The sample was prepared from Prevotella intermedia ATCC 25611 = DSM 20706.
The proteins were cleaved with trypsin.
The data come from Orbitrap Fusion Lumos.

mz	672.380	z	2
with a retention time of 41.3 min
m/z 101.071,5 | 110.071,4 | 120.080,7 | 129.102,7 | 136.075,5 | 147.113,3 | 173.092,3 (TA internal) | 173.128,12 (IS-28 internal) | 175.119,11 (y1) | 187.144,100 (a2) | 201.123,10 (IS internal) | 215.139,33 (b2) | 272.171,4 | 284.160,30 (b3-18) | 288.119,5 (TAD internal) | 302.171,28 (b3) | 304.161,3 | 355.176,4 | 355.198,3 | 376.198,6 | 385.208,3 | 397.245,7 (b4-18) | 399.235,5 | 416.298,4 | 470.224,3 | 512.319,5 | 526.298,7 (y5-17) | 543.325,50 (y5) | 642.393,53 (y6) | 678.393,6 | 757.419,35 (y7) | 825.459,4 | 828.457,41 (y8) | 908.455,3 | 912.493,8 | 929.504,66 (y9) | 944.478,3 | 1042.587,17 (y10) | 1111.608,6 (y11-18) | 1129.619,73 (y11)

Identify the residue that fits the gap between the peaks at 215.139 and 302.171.
Peak-to-peak difference 87.032; matches serine (S), residue mass 87.032.

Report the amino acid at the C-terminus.
R, arginine.

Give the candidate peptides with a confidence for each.
TISLTADVPLSAR (0.99)

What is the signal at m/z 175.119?
The peak at m/z 175.119 comes from y1, that is, the last residue (R), charge 1+.

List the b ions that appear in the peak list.
b2 and b3.

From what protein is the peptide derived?
Alpha-amylase (CTM46_03615, A0A2D3LJ34), residues 597 to 609 (not unique: other genes encoding it, 2).